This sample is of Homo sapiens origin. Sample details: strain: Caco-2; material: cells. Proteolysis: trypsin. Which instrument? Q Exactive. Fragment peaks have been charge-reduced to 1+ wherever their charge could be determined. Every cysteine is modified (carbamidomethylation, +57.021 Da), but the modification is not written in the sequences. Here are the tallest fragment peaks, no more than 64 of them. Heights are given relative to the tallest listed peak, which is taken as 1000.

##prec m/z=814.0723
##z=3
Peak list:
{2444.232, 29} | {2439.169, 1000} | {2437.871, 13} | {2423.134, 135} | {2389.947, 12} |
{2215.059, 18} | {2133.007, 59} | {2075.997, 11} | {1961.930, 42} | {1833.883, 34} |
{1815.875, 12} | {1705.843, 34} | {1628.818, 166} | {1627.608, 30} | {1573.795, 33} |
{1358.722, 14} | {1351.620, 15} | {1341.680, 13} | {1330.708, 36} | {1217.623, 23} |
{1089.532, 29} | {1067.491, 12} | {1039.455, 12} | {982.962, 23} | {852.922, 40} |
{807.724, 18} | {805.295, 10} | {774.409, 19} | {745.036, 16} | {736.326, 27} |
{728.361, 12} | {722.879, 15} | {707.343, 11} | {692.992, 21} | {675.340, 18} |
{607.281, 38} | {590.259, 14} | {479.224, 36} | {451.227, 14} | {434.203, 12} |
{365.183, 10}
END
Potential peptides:
1) (pyro)-QPVGNQEMENLKWEVDQKER (confidence 0.90)
Modified residues: cyclisation to pyroglutamate on the N-terminus
Molecular formula: C104H162N30O36S
Theoretical neutral mass: 2439.1489 Da
Matched intensity: 25%
Cleavages seen: 12 of 19
Fragment annotation: {"y17": 2133.007, "y15": 1961.930, "y13 2+": 852.922, "b6": 607.281, "b5": 479.224, "y10": 1330.708, "y14": 1833.883, "y12": 1573.795, "y8": 1089.532, "b7": 736.326, "y9": 1217.623, "y6": 774.409, "y18-NH3": 2215.059, "y5": 675.340, "y11 2+": 722.879, "b12": 1351.620, "a5": 451.227, "b6-NH3": 590.259, "y14-H2O": 1815.875, "y16": 2075.997, "b4": 365.183}